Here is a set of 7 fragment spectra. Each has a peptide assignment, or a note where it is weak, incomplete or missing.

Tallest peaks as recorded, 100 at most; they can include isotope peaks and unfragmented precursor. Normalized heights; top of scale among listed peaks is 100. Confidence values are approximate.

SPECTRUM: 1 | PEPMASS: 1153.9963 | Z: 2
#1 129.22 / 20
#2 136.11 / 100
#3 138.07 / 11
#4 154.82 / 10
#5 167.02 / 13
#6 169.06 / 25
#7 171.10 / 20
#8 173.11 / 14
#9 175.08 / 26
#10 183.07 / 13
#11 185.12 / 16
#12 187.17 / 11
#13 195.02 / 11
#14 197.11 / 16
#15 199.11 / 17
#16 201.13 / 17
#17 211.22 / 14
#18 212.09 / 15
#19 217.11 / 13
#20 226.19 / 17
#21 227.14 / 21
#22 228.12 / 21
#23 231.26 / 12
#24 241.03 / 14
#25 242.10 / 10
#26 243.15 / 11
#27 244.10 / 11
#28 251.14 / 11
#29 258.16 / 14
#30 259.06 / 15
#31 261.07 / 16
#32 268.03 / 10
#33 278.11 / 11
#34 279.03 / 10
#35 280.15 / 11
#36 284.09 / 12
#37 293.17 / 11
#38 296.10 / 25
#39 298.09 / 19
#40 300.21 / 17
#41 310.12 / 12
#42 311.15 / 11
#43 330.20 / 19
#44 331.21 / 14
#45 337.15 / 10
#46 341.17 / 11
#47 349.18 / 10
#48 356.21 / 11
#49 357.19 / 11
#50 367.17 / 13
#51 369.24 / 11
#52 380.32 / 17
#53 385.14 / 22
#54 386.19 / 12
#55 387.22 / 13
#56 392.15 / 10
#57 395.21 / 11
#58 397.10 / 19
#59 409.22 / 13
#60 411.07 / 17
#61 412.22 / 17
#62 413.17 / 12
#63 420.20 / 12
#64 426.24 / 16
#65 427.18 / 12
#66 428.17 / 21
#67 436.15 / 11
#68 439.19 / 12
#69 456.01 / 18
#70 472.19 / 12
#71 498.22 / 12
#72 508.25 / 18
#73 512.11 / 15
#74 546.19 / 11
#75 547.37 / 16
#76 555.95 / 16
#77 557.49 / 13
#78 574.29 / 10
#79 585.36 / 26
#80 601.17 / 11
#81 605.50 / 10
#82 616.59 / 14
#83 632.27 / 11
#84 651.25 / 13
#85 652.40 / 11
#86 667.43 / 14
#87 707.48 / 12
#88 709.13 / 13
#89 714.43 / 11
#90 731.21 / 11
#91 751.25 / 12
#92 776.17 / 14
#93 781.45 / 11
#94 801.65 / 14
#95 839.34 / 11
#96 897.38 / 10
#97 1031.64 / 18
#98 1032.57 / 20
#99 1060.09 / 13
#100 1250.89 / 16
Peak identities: no ion series assigned
Peptide call: no peptide assigned

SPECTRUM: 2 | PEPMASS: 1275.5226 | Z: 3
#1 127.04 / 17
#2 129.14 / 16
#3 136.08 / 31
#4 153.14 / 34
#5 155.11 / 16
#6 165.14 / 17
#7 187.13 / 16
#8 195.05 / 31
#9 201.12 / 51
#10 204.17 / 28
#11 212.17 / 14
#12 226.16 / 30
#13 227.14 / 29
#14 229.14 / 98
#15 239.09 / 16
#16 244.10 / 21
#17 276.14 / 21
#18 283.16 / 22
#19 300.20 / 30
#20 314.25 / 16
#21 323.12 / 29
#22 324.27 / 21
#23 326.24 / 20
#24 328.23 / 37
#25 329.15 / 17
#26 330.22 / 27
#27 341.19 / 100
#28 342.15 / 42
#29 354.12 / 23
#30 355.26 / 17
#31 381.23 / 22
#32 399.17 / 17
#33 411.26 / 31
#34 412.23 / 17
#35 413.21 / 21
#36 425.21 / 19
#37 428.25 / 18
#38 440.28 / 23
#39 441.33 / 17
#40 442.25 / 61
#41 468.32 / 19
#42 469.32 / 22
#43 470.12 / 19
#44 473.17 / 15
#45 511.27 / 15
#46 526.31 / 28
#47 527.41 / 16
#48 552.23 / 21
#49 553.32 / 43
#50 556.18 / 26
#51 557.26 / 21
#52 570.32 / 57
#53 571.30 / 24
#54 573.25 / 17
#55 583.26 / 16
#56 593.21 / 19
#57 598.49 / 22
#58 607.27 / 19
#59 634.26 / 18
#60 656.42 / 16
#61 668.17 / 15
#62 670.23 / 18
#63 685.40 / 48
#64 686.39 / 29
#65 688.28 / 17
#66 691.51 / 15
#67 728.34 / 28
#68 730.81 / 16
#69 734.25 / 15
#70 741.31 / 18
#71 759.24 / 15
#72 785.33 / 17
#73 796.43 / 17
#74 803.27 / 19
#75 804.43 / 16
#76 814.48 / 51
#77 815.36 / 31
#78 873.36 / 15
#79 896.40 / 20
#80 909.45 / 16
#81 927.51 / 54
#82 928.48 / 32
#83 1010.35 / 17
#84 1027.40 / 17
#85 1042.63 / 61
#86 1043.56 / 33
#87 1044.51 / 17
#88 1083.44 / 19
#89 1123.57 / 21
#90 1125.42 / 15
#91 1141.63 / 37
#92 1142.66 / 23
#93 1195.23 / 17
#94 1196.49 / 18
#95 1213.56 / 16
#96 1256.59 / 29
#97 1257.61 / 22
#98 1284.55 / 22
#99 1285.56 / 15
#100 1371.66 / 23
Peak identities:
y2 +GK 204.17
y3 +H 341.19
y4 +T 442.25
y5 +Q 570.32
y6 +D 685.40
y7 +E 814.48
y8 +I 927.51
y9 +D 1042.63
y10 +V 1141.63
y11 +D 1256.59
y12 +D 1371.66
b2 +GP 155.11
b3 +Q 283.16
b4 +Q 411.26
b5 +D 526.31
b7 +SD 728.34
b9 +S(+79.97)D 1010.35
b10 +D 1125.42
y1-H2O 129.14
y2-NH3 187.13
y5-NH3 553.32
y7-H2O 796.43
y8-H2O 909.45
y10-H2O 1123.57
b10-H3PO4 1027.40
b13-H3PO4 1284.55
a2 127.04
y5 M+1 571.30
y7 M+1 815.36
y8 M+1 928.48
y9 M+1 1043.56
y10 M+1 1142.66
b13-H3PO4 M+1 1285.56
Peptide call: GPQQDSDS(+79.97)DDGEALGGNPMVAGFQDDVDIEDQTHGK (0.75); GPQQDS(+79.97)DSDDGEALGGNPMVAGFQDDVDIEDQTHGK (0.25)

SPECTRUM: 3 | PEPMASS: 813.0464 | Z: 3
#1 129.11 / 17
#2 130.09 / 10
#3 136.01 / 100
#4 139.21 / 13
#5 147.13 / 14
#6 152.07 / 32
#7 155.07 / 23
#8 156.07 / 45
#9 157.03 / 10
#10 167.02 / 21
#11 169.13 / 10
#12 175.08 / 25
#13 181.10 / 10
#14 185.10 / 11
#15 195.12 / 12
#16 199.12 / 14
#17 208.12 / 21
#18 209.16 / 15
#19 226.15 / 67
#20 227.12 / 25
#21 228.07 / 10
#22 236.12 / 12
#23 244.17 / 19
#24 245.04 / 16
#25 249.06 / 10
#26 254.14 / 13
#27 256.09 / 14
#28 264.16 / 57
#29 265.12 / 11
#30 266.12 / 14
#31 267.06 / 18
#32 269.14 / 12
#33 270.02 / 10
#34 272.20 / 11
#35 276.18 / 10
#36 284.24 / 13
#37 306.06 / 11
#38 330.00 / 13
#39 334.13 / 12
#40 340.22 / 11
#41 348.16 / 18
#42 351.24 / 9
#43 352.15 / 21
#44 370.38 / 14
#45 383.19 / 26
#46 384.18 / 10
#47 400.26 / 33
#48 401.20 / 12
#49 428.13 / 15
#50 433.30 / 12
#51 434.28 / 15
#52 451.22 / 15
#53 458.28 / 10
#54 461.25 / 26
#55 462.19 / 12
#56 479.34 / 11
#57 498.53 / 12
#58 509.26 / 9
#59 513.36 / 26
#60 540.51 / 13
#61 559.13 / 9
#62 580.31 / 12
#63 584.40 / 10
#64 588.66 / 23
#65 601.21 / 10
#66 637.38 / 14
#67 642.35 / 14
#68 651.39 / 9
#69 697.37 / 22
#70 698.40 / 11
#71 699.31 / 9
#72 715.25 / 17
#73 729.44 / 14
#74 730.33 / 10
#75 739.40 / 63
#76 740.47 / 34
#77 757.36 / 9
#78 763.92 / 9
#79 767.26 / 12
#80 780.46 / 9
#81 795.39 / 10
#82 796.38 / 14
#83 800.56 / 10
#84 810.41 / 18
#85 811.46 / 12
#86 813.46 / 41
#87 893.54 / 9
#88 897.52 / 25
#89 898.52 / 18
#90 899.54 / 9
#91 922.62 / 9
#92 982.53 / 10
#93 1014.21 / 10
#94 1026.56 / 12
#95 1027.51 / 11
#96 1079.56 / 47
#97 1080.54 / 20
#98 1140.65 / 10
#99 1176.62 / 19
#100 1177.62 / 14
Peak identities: no ion series assigned
Peptide call: no reliable match

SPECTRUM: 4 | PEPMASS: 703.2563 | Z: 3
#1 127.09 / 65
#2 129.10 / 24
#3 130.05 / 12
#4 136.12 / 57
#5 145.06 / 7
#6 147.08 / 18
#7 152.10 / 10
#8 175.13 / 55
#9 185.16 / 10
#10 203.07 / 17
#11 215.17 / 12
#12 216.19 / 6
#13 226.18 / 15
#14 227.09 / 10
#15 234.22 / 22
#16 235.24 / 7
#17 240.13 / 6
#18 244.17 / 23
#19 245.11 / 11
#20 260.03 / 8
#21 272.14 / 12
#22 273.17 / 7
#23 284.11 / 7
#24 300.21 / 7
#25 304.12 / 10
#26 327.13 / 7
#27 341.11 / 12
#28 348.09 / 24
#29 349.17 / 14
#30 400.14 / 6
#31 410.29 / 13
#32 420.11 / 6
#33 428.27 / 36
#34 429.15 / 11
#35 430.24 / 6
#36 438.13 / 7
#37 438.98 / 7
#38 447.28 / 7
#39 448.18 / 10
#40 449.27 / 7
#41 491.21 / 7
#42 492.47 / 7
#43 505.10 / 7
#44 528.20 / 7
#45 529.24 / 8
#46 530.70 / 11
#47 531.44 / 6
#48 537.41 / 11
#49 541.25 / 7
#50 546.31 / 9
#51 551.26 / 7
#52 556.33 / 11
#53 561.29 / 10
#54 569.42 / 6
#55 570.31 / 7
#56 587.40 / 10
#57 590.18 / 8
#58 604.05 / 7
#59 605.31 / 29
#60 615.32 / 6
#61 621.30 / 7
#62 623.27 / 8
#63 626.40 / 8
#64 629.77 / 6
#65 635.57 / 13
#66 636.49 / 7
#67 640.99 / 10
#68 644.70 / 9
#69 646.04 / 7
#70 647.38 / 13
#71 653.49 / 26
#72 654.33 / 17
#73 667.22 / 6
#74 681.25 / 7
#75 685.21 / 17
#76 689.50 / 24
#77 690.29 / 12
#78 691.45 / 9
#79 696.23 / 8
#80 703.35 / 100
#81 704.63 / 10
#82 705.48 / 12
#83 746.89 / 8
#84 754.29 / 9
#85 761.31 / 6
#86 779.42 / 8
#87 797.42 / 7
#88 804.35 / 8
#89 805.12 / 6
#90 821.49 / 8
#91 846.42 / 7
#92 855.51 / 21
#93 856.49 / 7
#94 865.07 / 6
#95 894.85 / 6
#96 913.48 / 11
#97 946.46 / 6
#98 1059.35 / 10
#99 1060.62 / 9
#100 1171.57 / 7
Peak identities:
y1 +K 147.08
y2 +P 244.17
y4 +PS 428.27
y5 +K 556.33
y6 +P 653.49
b2 +AM 203.07
b3 +G 260.03
y1-H2O 129.10
y2-H2O 226.18
y4-H2O 410.29
y8-H3PO4 779.42
a2 175.13
b13++ or y12++ 644.70
y4 M+1 429.15
Peptide call: AMGDEDSDES(+79.97)GGGS(+79.97)PKPSPK (0.75); AMGDEDS(+79.97)DESGGGS(+79.97)PKPSPK (0.15); AMGDEDS(+79.97)DES(+79.97)GGGSPKPSPK (0.05)

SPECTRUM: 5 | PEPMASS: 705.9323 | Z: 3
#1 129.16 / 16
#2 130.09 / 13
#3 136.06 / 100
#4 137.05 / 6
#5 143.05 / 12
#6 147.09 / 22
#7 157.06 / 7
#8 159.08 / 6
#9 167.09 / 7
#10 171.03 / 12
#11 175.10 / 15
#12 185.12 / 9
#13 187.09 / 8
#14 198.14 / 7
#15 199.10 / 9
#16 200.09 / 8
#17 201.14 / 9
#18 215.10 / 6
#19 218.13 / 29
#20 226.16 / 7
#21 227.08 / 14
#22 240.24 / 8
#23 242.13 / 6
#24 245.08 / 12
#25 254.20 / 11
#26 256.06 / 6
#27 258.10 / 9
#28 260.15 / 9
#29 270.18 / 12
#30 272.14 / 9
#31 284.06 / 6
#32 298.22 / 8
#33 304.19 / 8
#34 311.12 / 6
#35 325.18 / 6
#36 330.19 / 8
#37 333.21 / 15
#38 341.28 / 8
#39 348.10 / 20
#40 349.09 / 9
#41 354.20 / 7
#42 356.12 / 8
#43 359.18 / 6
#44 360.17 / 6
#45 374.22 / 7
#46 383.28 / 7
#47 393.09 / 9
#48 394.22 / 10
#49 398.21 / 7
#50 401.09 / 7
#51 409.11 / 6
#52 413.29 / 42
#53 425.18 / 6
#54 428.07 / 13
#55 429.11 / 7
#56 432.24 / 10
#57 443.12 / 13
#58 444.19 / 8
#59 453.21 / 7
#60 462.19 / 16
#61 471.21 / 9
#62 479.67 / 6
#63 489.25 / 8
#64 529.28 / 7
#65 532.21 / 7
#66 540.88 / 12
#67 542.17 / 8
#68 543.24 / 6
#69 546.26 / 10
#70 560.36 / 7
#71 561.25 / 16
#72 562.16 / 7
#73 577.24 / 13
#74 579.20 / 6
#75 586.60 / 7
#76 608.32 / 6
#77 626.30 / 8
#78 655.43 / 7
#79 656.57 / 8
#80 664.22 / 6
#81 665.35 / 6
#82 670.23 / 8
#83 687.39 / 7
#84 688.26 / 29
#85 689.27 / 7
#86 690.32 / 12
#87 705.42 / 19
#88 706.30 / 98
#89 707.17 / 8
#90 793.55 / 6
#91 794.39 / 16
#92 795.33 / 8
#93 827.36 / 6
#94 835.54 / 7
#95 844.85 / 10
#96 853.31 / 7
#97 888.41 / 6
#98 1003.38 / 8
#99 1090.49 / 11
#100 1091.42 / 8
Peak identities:
y1 +R 175.10
y2 +E 304.19
y3 +Q 432.24
y4 +E 561.25
y5 +E 690.32
b2 +GL 171.03
b3 +V 270.18
b4 +A 341.28
y1-H2O 157.06
y8-H3PO4 1003.38
b5-H2O 394.22
a2 143.05
a3 242.13
imm(Y) 136.06
y4 M+1 562.16
Peptide call: GLVAAYS(+79.97)GESDS(+79.97)EEEQER (0.40); GLVAAYSGES(+79.97)DS(+79.97)EEEQER (0.30); GLVAAYS(+79.97)GES(+79.97)DSEEEQER (0.15); GLVAAY(+79.97)SGESDS(+79.97)EEEQER (0.10)

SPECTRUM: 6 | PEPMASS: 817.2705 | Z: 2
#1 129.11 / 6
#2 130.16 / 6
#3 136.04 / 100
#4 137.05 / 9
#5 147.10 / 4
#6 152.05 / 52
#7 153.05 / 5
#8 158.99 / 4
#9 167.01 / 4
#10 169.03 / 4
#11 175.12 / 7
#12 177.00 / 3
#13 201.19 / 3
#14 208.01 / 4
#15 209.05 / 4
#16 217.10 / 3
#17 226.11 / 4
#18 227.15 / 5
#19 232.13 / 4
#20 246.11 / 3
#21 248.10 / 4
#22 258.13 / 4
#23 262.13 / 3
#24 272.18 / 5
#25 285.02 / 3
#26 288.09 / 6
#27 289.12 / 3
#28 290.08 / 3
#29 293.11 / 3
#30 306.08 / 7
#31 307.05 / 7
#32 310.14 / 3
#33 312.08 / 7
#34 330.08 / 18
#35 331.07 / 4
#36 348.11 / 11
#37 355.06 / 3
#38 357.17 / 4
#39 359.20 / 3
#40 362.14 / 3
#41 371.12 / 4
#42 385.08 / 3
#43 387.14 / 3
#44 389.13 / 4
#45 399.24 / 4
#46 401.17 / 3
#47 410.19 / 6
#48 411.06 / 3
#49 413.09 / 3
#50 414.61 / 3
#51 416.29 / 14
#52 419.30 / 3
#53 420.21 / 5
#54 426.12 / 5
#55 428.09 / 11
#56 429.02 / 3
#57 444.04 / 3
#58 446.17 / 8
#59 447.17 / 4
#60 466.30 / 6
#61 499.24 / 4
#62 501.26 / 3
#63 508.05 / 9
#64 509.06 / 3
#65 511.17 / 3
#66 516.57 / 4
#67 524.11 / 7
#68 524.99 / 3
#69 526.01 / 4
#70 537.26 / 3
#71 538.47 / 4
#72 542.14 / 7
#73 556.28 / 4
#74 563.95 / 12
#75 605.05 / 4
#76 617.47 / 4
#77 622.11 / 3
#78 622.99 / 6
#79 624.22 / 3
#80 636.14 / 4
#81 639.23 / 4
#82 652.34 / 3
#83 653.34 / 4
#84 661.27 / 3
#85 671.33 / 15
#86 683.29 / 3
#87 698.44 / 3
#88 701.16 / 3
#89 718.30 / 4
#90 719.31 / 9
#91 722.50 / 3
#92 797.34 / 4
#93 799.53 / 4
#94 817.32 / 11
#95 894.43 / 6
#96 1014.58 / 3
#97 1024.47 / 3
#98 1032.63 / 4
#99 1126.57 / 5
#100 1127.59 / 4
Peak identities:
y1 +R 175.12
y2 +S 262.13
y4 +PG 416.29
y7 +PGT 671.33
y5-H2O 499.24
y6-H2O 556.28
y7-H2O 653.34
y9-H3PO4 797.34
y10-H3PO4 894.43
b3-H2O 290.08
imm(Y) 136.04
Peptide call: SGYS(+79.97)S(+79.97)PGS(+79.97)PGTPGSR (0.50); S(+79.97)GYS(+79.97)SPGS(+79.97)PGTPGSR (0.20); S(+79.97)GYSS(+79.97)PGS(+79.97)PGTPGSR (0.15); S(+79.97)GYS(+79.97)S(+79.97)PGSPGTPGSR (0.05)

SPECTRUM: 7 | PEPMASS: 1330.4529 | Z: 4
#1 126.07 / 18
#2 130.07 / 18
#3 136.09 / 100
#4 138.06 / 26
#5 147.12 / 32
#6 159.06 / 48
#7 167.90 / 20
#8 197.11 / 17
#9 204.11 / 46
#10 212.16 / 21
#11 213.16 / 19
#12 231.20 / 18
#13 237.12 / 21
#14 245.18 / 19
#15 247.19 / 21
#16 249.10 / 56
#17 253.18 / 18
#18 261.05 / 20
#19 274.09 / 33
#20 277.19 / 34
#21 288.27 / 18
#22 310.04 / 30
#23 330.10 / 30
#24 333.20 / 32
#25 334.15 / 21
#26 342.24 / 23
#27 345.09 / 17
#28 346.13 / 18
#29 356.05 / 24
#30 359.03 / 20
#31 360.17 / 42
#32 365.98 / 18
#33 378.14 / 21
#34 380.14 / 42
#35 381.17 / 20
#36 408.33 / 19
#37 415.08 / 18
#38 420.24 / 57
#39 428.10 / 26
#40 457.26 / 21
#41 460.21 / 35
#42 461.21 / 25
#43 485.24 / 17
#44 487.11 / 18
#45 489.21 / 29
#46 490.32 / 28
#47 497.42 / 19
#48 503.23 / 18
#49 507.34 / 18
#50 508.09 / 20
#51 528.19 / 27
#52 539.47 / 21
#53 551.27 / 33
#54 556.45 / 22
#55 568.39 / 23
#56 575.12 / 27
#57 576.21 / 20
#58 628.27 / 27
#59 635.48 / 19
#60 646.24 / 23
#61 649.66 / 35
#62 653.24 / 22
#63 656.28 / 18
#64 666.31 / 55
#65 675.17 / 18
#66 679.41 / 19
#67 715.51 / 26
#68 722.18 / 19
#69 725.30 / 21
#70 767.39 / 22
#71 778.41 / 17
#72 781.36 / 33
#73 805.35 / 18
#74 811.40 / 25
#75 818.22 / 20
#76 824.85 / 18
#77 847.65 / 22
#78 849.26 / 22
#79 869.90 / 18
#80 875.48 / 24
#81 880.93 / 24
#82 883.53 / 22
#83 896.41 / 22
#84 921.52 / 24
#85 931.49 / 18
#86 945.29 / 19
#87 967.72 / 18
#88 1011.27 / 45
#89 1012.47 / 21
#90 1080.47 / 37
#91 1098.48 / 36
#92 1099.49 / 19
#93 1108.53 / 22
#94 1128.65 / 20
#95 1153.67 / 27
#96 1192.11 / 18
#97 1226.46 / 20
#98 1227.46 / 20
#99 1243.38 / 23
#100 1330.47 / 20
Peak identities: no ion series assigned
Peptide call: unidentified

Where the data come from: The sample material stems from Mus musculus. MS instrument: Orbitrap Fusion Lumos. Low-resolution MS/MS; allow 0.5 m/z on fragment masses.